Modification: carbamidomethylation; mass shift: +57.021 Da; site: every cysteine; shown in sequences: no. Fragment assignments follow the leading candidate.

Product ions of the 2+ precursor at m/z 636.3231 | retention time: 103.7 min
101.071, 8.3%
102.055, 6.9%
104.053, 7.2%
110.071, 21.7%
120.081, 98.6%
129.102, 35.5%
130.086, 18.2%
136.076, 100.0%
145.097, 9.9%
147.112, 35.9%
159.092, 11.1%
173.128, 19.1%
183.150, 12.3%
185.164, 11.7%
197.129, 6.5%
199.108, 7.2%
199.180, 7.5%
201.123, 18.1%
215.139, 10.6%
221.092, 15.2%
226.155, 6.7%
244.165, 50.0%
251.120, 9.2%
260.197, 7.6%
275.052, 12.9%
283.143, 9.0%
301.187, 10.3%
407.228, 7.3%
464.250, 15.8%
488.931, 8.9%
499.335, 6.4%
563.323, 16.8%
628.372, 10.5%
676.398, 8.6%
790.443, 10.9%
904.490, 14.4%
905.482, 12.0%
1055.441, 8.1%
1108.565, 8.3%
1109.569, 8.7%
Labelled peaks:
y1+ +K 147.112
y2+ +P 244.165
y3+ +Y 407.228
y4+ +G 464.250
y5+ +V 563.323
y6+ +I 676.398
y7+ +N 790.443
y8+ +N 904.490
y10+ +GF 1108.565
b2+ +YG 221.092
y1-H2O+ 129.102
y1-NH3+ 130.086
y2-H2O+ 226.155
Imm-F 120.081
Imm-Y 136.076
y10+ isotope 1109.569
Putative peptide: YGFNNIVGYPK
Conf.: very high
Chemical formula: C61H86N14O16
Calculated monoisotopic mass: 1270.6346 Da
Backbone bonds with an ion: 10 of 10
Protein match: Dimethylglycine dehydrogenase, mitochondrial (DMGDH, Q9UI17)
Position in protein: 449-459
Taxon: Homo sapiens
Measured neutral mass: 1270.632 Da
Residues whose order the peaks leave open: none

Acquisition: The sample is from Homo sapiens. Experimental condition: method: Q Exactive, LC-MS/MS. Fragmentation mode: HCD.